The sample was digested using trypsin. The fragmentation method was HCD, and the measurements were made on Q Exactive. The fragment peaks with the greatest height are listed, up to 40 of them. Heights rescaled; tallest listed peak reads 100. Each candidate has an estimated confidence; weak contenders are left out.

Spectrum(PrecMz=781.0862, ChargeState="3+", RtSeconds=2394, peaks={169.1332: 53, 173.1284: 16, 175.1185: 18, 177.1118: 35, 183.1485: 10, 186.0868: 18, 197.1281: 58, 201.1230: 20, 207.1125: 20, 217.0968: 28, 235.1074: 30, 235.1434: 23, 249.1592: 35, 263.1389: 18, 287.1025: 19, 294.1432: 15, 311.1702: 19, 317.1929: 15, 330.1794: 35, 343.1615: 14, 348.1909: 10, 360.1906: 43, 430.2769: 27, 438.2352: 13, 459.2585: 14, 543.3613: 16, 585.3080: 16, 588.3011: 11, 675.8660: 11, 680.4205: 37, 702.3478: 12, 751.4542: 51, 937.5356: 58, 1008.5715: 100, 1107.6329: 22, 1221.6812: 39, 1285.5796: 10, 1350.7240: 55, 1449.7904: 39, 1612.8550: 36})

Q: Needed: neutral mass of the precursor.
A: In daltons, 2340.237, from (m/z − 1.00728) × 3.

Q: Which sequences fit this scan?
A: FSIANPVYVENVAWAHILAAR (99%)

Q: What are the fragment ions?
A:
1008.57	y9
937.54	y8
197.13	int. PV
1350.72	y12
169.13	int. PV-CO
751.45	y7
360.19	int. PVY
1221.68	y11
1449.79	y13
680.42	y6
1612.86	y14
330.18	b3-H2O
235.11	b2
217.10	b2-H2O
430.28	y4
235.14	int. VY-CO
1107.63	y10
201.12	int. SI
207.11	a2
311.17	int. NPV
186.09	int. AN
263.14	int. VY
175.12	y1
543.36	y5
173.13	int. SI-CO
317.19	y3
459.26	int. PVYV
343.16	int. VEN
702.35	int. PVYVEN
588.30	int. PVYVE
675.87	y12 2+
348.19	b3